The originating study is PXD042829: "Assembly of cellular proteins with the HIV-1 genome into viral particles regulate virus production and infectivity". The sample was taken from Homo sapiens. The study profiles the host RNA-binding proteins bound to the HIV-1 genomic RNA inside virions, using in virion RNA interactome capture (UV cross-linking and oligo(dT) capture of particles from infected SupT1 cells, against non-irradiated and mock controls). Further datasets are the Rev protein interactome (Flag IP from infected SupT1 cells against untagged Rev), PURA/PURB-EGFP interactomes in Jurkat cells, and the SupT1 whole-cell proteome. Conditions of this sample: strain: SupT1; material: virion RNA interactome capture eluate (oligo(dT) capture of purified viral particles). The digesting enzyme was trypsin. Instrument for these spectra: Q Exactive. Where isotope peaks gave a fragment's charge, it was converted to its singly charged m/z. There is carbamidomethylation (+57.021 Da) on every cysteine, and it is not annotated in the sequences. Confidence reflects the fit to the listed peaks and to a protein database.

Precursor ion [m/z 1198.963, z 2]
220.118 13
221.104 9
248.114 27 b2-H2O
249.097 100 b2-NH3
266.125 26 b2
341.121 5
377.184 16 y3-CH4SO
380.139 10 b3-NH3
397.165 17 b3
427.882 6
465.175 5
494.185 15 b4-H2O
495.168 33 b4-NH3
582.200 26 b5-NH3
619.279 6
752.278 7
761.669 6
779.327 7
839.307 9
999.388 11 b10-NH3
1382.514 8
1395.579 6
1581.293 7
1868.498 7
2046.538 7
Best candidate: QHMDSSTSAASSSNYCNQM[+15.9949]M[+15.9949]K (confidence 60%)
Precursor neutral mass: 2395.911 Da